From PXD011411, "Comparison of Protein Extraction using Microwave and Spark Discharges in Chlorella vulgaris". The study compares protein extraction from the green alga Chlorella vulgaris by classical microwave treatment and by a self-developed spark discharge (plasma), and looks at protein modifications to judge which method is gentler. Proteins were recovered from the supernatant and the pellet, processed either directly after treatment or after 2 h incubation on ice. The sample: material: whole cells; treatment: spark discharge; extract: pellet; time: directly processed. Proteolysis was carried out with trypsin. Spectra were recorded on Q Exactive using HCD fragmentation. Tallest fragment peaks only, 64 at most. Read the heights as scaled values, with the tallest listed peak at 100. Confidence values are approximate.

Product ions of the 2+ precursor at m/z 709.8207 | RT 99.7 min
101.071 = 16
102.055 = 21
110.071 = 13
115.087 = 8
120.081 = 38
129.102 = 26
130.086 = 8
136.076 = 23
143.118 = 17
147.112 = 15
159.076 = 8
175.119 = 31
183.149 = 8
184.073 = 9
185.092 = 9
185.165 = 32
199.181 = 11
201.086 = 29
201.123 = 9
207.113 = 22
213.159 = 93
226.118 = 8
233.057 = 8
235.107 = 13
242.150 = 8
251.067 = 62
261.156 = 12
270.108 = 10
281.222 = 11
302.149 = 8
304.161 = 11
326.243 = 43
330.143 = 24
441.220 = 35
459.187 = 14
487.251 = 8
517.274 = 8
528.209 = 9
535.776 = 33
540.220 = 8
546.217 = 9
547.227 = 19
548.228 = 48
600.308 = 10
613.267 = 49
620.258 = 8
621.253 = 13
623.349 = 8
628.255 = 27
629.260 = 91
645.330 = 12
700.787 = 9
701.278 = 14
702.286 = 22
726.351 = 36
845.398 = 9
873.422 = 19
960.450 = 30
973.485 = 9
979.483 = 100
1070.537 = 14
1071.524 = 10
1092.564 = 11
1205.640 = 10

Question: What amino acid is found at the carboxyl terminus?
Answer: It is arginine (R).

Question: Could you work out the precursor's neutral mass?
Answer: 1417.627 Da, from (m/z − 1.00728) × 2.

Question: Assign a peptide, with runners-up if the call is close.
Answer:
* (-17.03)-QFAESFLGDHER (99%)

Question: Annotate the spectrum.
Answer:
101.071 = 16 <Q immonium>
102.055 = 21 <E immonium>
110.071 = 13 <H immonium>
115.087 = 8 <?>
120.081 = 38 <F immonium>
129.102 = 26 <?>
130.086 = 8 <?>
136.076 = 23 <?>
143.118 = 17 <?>
147.112 = 15 <?>
159.076 = 8 <?>
175.119 = 31 <y_1>
183.149 = 8 <?>
184.073 = 9 <?>
185.092 = 9 <?>
185.165 = 32 <?>
199.181 = 11 <?>
201.086 = 29 <?>
201.123 = 9 <?>
207.113 = 22 <?>
213.159 = 93 <?>
226.118 = 8 <?>
233.057 = 8 <?>
235.107 = 13 <?>
242.150 = 8 <?>
251.067 = 62 <?>
261.156 = 12 <?>
270.108 = 10 <?>
281.222 = 11 <?>
302.149 = 8 <a_3>
304.161 = 11 <y_2>
326.243 = 43 <?>
330.143 = 24 <b_3>
441.220 = 35 <y_3>
459.187 = 14 <b_4>
487.251 = 8 <?>
517.274 = 8 <?>
528.209 = 9 <b_5-18>
535.776 = 33 <?>
540.220 = 8 <?>
546.217 = 9 <b_5>
547.227 = 19 <?>
548.228 = 48 <?>
600.308 = 10 <?>
613.267 = 49 <y_5>
620.258 = 8 <?>
621.253 = 13 <?>
623.349 = 8 <?>
628.255 = 27 <?>
629.260 = 91 <?>
645.330 = 12 <?>
700.787 = 9 <?>
701.278 = 14 <?>
702.286 = 22 <?>
726.351 = 36 <y_6>
845.398 = 9 <?>
873.422 = 19 <y_7>
960.450 = 30 <y_8>
973.485 = 9 <?>
979.483 = 100 <?>
1070.537 = 14 <?>
1071.524 = 10 <?>
1092.564 = 11 <?>
1205.640 = 10 <?>